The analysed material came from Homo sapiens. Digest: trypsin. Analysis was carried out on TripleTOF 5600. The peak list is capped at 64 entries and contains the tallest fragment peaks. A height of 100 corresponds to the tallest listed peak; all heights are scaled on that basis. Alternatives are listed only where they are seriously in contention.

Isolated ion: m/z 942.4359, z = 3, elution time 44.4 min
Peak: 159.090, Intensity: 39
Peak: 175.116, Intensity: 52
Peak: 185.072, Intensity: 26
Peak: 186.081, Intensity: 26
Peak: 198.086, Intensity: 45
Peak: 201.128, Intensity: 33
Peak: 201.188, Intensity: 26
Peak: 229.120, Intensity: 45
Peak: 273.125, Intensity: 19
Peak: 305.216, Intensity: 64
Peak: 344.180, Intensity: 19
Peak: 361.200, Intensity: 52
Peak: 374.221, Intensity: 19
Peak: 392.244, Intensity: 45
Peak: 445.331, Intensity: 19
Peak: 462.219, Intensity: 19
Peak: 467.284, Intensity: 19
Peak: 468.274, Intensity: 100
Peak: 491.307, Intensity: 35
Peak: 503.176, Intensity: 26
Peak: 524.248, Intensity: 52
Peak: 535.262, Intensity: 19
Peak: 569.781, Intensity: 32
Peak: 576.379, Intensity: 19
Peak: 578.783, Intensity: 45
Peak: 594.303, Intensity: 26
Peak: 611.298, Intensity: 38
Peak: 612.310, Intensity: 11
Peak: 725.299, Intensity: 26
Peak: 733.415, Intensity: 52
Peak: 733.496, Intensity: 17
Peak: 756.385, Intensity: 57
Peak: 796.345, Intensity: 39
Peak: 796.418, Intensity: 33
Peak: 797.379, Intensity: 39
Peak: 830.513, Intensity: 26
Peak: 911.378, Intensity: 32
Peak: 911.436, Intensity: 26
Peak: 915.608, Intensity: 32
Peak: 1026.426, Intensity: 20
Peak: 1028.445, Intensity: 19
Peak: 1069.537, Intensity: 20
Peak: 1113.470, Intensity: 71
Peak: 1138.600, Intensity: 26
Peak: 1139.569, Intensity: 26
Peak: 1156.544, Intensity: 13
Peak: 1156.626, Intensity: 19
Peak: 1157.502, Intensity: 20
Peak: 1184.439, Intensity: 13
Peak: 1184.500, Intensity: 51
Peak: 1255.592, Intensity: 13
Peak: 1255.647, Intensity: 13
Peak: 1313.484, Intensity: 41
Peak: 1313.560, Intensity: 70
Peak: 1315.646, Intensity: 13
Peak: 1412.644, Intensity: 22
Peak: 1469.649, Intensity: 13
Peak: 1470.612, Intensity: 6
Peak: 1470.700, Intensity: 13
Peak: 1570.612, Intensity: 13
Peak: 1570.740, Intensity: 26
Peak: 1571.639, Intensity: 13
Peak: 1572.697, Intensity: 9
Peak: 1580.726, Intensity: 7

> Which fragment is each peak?
159.090 immonium W; 175.116 y1; 305.216 whole tag; 361.200 y2; 468.274 b1; 611.298 y4; 756.385 b5; 1026.426 y8; 1069.537 b8; 1113.470 y9; 1156.544 b9; 1184.500 y10; 1313.560 y11; 1469.649 y13

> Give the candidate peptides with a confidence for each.
(itraq8)-YGSGSGQQSVTGVEASDDANSYWR
Confidence: near certain

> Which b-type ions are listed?
b1, b5, b8 and b9.

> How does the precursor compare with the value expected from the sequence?
Theory gives m/z 942.4354; the error is then +0.6 ppm.

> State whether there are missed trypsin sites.
Zero missed sites.